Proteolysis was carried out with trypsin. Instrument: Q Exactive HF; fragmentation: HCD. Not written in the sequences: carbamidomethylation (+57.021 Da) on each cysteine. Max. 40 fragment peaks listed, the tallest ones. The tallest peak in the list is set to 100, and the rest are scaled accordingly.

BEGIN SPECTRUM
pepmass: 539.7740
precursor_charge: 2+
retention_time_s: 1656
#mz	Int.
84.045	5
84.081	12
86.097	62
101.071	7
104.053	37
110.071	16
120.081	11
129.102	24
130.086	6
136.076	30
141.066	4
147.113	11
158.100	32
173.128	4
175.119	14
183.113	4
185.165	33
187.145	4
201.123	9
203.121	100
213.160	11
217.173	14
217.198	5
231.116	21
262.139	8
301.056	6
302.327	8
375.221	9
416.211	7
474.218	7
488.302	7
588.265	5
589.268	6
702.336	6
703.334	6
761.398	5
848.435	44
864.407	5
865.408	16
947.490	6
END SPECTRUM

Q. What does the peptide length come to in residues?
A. Residue count: 10.

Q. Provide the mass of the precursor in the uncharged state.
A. The value is 1077.533 Da, the product of (m/z − 1.00728) and 2.

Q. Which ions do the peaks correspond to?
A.
- immonium E-H2O, 84.045
- immonium K-NH3, 84.081
- immonium L/I, 86.097
- immonium M, 104.053
- y1-H2O, 129.102
- y1-NH3, 130.086
- y1, 147.113
- a2, 203.121
- b2, 231.116
- y2, 262.139
- y3, 375.221
- y8-NH3++, 416.211
- y4, 488.302
- y7, 761.398
- y8, 848.435
- y9, 947.490

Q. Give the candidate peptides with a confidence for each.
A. MVSGSELLDK
P(correct): 99%
Other contenders: nothing close

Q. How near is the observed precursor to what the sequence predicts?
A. The mass error is -3.9 ppm, as the calculated m/z is 539.7761.